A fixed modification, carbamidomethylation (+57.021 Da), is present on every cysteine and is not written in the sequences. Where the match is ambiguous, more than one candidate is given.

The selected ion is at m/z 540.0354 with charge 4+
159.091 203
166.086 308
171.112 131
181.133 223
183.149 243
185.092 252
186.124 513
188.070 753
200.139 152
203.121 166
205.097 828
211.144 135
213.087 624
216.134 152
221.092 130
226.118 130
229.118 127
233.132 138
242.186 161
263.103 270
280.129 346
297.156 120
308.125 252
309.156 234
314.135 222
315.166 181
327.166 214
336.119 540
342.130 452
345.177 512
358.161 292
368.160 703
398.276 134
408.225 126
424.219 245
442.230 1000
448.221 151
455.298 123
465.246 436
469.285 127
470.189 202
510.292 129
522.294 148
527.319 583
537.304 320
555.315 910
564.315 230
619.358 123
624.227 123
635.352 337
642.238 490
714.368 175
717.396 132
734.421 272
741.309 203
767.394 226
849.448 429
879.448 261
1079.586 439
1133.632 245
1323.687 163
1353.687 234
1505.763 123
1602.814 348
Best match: KSEPIPDEQGDVKVAVGKNF (firm)
Molecular formula: C95H153N25O32 | Share of listed intensity explained: 50% | Bond coverage: 14 of 19 | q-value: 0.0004 | Measured neutral mass: 2156.112 Da | Residues the ladder does not order: K1-S2, E8-Q9, G10-K13
Peak identities:
y1	166.086
b2	216.134
y2-NH3	263.103
y2	280.129
int. SEP	314.135
b3-H2O	327.166
int. PDE	342.130
b3	345.177
int. VKVA	398.276
y3	408.225
b4-H2O	424.219
b4	442.230
y4-NH3	448.221
y4	465.246
int. PDEQ	470.189
a5	527.319
b5-H2O	537.304
b5	555.315
y5	564.315
y6	635.352
int. PDEQGD	642.238
y7-NH3	717.396
y7	734.421
b7	767.394
y16-H2O 2+	849.448
y11	1133.632
y14	1505.763
y15	1602.814

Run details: Species sampled: Caenorhabditis elegans. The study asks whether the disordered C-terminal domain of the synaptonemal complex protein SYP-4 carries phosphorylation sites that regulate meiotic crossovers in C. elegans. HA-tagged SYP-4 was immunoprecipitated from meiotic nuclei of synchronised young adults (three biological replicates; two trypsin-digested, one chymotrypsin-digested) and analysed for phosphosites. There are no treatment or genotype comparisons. Sample conditions: strain: syp-4::ha(ie29); gfp::cosa-1(meIs8); genotype: HA-tagged SYP-4, GFP-tagged COSA-1; material: meiotic nuclei from germline; time: young adult (48 hours after L1); medium: peptone-enriched nematode growth medium with E. coli OP50; treatment: bait: anti-HA antibody (SYP-4::HA); extract: anti-HA immunoprecipitation, in-gel digestion. The protein sample was treated with chymotrypsin for digestion.